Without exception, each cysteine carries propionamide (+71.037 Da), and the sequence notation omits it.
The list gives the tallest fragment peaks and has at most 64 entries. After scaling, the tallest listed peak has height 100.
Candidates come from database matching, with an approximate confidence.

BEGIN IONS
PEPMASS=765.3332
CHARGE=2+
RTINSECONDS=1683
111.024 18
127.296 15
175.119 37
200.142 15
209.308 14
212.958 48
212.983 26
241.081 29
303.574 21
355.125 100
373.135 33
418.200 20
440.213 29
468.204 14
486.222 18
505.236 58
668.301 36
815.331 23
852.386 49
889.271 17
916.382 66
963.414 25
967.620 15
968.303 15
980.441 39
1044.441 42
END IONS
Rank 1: EENLQTM[+15.9949]YSQDR - very strong
Mods: oxidation on M7 | Molecular formula: C61H96N18O26S | Monoisotopic mass: 1528.6464 Da | Precursor mass error: +3.6 ppm | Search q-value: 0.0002 | Observed mass: 1528.652 Da
Ion assignments:
175.119 → y1
418.200 → y3
505.236 → y4
668.301 → y5
815.331 → y6
916.382 → y7
1044.441 → y8
373.135 → b3
486.222 → b4
852.386 → y7-CH4SO
980.441 → y8-CH4SO
241.081 → b2-H2O
355.125 → b3-H2O
468.204 → b4-H2O

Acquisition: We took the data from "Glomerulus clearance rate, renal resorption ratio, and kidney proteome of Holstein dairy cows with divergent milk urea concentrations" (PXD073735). The sample was prepared from Bos taurus. Recorded for this sample: strain: German Holstein; material: kidney cortex and medulla; medium: total mixed ration, 15% crude protein. Protease for the digest: trypsin. The data come from Q Exactive HF.